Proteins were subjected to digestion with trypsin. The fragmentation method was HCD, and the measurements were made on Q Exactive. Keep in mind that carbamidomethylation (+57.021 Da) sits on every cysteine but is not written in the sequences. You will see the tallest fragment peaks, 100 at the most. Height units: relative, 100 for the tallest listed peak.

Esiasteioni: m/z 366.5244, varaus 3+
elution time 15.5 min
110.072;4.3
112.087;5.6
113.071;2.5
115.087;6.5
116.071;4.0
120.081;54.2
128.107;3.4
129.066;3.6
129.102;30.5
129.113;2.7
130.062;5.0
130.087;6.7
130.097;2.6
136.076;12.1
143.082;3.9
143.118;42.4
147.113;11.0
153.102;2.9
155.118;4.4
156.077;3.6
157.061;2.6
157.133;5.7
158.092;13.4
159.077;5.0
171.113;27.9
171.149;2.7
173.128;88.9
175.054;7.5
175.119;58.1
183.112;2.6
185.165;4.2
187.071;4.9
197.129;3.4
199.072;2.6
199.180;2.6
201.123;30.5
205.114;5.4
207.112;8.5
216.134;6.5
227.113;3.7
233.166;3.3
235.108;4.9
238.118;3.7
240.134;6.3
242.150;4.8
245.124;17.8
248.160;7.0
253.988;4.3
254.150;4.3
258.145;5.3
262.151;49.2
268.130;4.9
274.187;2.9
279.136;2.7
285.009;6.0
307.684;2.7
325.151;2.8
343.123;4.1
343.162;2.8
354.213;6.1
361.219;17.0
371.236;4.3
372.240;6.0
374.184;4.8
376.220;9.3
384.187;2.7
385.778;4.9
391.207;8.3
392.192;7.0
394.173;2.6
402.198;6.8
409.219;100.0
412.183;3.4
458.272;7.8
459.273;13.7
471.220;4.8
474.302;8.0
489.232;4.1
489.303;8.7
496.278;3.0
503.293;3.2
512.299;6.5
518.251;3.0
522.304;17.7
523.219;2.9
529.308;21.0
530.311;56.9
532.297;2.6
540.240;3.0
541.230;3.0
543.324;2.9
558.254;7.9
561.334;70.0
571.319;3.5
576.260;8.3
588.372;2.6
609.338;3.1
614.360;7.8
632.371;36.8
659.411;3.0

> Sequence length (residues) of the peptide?
Peptide length = 10 residues.

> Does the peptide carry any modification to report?
Negative.

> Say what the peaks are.
175.119 is y1 +R, 262.151 is y2 +S, 409.219 is y3 +F, 205.114 is y3(2+), 522.304 is y4 +L, 609.338 is y5 +S, 216.134 is b2 +SK, 402.198 is b4 +GE, 489.232 is b5 +S, 245.124 is b5(2+), 576.260 is b6 +S, 158.092 is y1-17, 391.207 is y3-18, 392.192 is y3-17, 384.187 is b4-18, 471.220 is b5-18, 558.254 is b6-18, 112.087 is Imm-R-17, 120.081 is Imm-F, 129.113 is Imm-R

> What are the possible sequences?
SKGESSLFSR
Match confidence: almost certain, 99%

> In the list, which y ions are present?
y1, y2, y3, y4 and y5.

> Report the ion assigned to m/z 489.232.
m/z 489.232 is assigned as b5, that is, the first 5 residues (SKGES), charge 1+.

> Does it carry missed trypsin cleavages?
The chain stayed uncut after K2, which makes 1.